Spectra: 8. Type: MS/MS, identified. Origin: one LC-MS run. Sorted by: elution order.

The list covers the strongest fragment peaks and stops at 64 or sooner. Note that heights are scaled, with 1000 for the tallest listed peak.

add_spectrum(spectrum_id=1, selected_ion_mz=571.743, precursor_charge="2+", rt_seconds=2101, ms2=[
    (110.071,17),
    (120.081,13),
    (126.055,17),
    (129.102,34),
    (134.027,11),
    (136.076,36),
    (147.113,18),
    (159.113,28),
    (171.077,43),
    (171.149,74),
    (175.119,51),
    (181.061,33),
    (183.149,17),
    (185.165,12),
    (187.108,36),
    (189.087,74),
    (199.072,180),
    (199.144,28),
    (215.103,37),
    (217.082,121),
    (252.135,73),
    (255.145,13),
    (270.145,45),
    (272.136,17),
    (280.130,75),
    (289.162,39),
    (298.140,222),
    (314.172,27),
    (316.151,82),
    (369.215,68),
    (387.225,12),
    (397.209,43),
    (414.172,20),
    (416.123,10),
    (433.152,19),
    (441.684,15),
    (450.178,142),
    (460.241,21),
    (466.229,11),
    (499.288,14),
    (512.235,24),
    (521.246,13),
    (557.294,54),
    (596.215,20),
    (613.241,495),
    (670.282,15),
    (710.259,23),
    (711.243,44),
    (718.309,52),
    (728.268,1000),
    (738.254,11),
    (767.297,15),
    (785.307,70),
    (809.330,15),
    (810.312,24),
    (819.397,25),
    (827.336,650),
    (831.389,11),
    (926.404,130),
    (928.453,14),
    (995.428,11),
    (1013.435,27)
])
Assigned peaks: y1 175.119, y2 289.162, y3 450.178, y4 613.241, y5 728.268, y6 827.336, y6++ 414.172, y7 926.404, y8 1013.435, b2 217.082, b3 316.151, y2-NH3 272.136, y3-NH3 433.152, y4-NH3 596.215, y5-H2O 710.259, y5-NH3 711.243, y6-H2O 809.330, y6-NH3 810.312, y8-H2O 995.428, b2-H2O 199.072, b3-H2O 298.140, b4-H2O 397.209, b5-H2O 512.235, a2 189.087, int. SV-CO 159.113, int. VV-CO 171.149, int. SV 187.108, int. VV 199.144, int. VD 215.103, int. VVD 314.172, immonium Y 136.076
Candidates, best first:
1. ESVVDYC[+58.0055]NR (prob. 0.90)
Taxon: Mus musculus

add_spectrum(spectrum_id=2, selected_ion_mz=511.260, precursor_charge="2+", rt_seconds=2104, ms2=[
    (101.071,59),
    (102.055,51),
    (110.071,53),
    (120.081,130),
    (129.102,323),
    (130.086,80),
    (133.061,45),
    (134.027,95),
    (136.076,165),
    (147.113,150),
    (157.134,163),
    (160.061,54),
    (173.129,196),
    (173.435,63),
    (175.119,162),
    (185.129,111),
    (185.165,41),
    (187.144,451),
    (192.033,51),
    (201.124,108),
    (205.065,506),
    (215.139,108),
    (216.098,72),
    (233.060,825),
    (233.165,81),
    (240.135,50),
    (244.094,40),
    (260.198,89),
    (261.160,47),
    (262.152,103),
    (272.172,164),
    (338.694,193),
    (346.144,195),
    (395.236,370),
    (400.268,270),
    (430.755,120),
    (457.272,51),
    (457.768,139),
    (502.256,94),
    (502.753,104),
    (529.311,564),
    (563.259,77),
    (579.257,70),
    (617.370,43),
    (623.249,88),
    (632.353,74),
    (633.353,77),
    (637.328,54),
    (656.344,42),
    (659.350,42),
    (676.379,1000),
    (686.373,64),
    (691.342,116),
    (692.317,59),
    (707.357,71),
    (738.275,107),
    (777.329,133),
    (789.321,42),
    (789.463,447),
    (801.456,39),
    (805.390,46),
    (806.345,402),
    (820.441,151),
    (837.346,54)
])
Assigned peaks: y1 175.119, y2 272.172, y3 400.268, y4 529.311, y5 676.379, y5++ 338.694, y6 789.463, y6++ 395.236, y7++ 430.755, b2 233.060, b3 346.144, y5-NH3 659.350, a1 134.027, a2 205.065, parent-H2O++ 502.256, parent-NH3++ 502.753, int. AL-CO 157.134, int. AL 185.129, int. LF-CO 233.165, int. LF 261.160, immonium E 102.055, immonium F 120.081
Candidates, best first:
1. C[+58.0055]ALFEKPR (prob. 0.90)
Taxon: Mus musculus

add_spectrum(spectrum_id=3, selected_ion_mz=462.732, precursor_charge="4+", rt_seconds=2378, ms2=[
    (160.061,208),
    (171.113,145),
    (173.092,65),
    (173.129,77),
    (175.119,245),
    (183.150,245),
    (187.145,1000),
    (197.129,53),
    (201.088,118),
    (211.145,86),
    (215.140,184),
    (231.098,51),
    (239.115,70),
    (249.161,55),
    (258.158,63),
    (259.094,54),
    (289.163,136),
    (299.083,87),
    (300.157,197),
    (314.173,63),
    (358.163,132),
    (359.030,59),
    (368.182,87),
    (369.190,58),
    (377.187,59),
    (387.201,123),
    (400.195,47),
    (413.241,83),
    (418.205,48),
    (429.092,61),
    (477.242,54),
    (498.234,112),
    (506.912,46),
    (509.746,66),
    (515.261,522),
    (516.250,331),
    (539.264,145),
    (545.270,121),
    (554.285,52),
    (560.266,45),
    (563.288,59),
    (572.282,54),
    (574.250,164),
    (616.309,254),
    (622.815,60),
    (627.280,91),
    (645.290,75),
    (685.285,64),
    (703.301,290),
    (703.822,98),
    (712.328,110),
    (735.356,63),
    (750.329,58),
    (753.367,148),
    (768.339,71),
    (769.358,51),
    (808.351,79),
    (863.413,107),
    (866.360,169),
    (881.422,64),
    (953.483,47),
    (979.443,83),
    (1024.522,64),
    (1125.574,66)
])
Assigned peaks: y1 175.119, y2 289.163, y3 418.205, y4 515.261, y5 616.309, y6 753.367, y6++ 377.187, y8 953.483, y8++ 477.242, y9 1024.522, y10 1125.574, y10++ 563.288, y12++ 712.328, y14+++ 545.270, b2 215.140, y3-H2O 400.195, y4-NH3 498.234, y6-H2O 735.356, y6-H2O++ 368.182, y10-H2O++ 554.285, y11-H2O++ 622.815, b2-H2O 197.129, a2 187.145, int. TA 173.092, int. LP-CO 183.150, int. LP 211.145, int. HT 239.115, int. C[+58.0055]H 299.083
Candidates, best first:
1. TLPLC[+58.0055]HTASIHTPENR (prob. 0.90)

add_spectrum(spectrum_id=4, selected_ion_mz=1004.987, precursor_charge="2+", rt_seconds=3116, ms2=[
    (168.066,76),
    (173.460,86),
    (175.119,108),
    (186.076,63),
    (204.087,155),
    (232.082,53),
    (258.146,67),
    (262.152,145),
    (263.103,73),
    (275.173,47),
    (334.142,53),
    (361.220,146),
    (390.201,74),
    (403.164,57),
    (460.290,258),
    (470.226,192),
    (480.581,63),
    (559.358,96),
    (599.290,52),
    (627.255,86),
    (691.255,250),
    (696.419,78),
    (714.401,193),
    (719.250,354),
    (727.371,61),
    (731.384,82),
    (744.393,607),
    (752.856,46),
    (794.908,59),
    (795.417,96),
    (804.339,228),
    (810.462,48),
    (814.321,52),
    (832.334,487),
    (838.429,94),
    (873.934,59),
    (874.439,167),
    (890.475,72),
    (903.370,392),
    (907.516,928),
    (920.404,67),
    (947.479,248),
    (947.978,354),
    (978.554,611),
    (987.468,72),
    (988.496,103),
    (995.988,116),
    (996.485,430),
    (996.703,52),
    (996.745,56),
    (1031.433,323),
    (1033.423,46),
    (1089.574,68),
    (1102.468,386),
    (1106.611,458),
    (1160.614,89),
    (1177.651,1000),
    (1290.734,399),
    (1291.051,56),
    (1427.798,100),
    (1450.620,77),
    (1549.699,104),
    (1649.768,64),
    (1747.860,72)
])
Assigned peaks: y1 175.119, y2 262.152, y3 361.220, y4 460.290, y5 559.358, y6 696.419, y7 810.462, y8 907.516, y9 978.554, y10 1106.611, y11 1177.651, y12 1290.734, y13 1427.798, y13++ 714.401, y14++ 794.908, y15++ 838.429, y17++ 947.479, b2 263.103, b3 334.142, b6 719.250, b7 832.334, b8 903.370, b9 1031.433, b10 1102.468, b13 1450.620, b14 1549.699, y11-NH3 1160.614, b4-H2O 403.164, b7-H2O 814.321, a6 691.255, a7 804.339, parent-H2O++ 995.988, parent-NH3++ 996.485, y14++ iso1 795.417, y17++ iso1 947.978
Candidates, best first:
1. DFASC[+58.0055]HLAQAPNHVVVSR (prob. 0.90)

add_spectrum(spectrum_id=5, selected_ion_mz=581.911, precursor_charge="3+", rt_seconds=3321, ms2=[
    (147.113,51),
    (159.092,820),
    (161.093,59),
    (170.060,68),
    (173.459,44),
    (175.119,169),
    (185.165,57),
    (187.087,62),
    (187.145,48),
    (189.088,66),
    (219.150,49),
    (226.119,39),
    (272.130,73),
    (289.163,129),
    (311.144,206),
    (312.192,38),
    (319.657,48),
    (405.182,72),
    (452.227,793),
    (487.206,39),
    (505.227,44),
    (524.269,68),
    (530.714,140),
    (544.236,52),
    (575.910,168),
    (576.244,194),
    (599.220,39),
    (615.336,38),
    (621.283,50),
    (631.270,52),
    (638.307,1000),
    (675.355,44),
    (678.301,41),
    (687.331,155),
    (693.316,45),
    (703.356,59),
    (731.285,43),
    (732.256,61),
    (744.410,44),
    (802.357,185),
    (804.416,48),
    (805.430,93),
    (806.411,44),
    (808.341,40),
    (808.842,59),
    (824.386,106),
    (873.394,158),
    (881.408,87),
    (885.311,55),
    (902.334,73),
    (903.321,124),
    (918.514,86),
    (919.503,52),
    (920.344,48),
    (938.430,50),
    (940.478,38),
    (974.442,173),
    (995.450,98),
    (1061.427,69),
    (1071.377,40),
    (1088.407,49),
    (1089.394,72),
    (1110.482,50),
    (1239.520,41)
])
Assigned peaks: y1 175.119, y2 289.163, y3 452.227, y4 638.307, y4++ 319.657, y5 824.386, y6 881.408, y7 938.430, y8 995.450, y9 1110.482, y10 1239.520, y13++ 808.341, b9 920.344, y4-NH3 621.283, y4-NH3++ 311.144, b6-NH3 732.256, b9-H2O 902.334, b9-NH3 903.321, b10-H2O 1088.407, b10-NH3 1089.394, parent-H2O+++ 575.910, int. GGWW 487.206, immonium W 159.092, parent-H2O+++ iso1 576.244, y13++ iso1 808.842
Candidates, best first:
1. QC[+58.0055]SKEDGGGWWYNR (prob. 0.90)
Taxon: Mus musculus
Probable co-eluting peptide: TSTADYAMFR (2+, m/z 581.76): b2 189.088, y4 524.269, y5 687.331, y6 802.357, y7 873.394, y8 974.442

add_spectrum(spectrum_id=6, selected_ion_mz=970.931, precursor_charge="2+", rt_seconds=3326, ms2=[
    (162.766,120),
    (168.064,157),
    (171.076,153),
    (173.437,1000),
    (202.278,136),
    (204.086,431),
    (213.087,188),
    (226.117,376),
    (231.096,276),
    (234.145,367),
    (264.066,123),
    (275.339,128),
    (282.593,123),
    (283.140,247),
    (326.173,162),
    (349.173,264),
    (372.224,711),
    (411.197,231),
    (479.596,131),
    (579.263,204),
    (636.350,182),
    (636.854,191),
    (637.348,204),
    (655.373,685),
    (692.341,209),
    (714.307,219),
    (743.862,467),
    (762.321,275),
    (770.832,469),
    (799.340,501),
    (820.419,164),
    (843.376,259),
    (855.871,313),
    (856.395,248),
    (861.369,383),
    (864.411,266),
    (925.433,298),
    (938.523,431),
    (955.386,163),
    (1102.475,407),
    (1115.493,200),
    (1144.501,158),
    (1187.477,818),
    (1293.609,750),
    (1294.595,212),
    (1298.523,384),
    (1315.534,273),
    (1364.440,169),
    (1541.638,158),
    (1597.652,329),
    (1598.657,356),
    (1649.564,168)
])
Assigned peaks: y2 234.145, y3 349.173, y5 579.263, y6 692.341, y11 1187.477, y12 1315.534, y14++ 770.832, y15 1597.652, y15++ 799.340, y16++ 855.871, b2 231.096, y12-NH3 1298.523, y14-NH3++ 762.321, b2-H2O 213.087, b3-H2O 326.173, b9-NH3 955.386, int. GPQ 283.140, int. GPQQ 411.197, y15 iso1 1598.657
Candidates, best first:
1. ETIGPQQGC[+58.0055]GGYLTEDSK (prob. 0.90)
Taxon: Mus musculus

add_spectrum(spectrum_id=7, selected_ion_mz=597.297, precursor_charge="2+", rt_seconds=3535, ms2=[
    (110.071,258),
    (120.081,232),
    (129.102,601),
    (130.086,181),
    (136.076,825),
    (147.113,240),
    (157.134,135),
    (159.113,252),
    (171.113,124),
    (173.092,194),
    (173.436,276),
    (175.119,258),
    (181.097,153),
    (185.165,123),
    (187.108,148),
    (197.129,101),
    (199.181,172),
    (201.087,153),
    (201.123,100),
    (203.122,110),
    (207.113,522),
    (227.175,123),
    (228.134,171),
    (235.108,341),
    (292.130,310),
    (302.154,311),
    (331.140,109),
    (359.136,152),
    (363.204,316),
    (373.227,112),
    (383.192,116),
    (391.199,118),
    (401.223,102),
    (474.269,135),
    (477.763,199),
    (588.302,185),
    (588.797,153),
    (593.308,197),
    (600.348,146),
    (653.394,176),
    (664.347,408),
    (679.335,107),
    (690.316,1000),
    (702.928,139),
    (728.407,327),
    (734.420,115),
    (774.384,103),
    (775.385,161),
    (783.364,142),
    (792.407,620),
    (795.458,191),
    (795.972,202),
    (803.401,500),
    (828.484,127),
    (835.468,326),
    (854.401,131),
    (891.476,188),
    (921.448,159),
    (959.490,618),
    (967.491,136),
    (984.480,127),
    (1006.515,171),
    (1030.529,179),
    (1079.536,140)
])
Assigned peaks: y1 147.113, y6 690.316, y7 803.401, y9 959.490, y10 1030.529, b2 235.108, b3 292.130, b4 391.199, y1-H2O 129.102, y1-NH3 130.086, a2 207.113, a4 363.204, int. AGV 228.134, int. PADV 383.192, immonium Y 136.076
Candidates, best first:
1. YAGVLPADVC[+58.0055]K (prob. 0.90)
Taxon: Mus musculus

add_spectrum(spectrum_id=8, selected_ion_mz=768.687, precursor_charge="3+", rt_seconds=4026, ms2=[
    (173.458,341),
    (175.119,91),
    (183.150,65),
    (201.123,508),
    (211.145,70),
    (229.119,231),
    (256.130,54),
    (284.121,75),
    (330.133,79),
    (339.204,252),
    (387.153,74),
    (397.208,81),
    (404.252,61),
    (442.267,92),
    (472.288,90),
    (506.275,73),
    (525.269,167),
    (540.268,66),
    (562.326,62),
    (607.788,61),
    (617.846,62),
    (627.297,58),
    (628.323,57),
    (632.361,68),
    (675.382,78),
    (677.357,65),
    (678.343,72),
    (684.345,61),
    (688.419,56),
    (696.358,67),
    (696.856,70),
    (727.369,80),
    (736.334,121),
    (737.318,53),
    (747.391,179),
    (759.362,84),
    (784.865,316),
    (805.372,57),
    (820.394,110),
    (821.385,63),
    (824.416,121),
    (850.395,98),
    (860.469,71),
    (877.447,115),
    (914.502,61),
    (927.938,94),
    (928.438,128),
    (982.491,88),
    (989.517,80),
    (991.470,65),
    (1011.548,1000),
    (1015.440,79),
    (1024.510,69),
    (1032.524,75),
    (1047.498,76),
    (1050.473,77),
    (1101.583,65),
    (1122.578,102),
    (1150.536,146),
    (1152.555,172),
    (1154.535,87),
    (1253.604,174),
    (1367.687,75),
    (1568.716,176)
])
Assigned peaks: y3 404.252, y5 632.361, y6 747.391, y7 860.469, y8 989.517, y9 1150.536, y13 1568.716, y13++ 784.865, y14++ 850.395, b6 736.334, b9 991.470, b10 1154.535
Candidates, best first:
1. FKDDVMPGTYC[+58.0055]EIDLDKEK (prob. 0.90)
Taxon: Mus musculus

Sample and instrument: Taxonomy: Mus musculus. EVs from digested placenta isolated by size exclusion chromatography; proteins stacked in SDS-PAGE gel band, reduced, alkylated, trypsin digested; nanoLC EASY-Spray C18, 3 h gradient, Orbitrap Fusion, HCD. Sample conditions: material: placental extracellular vesicles; time: embryonic day 10.5; extract: size exclusion chromatography EVs, gel band. Proteins were cut into peptides with trypsin. Recorded on Orbitrap Fusion.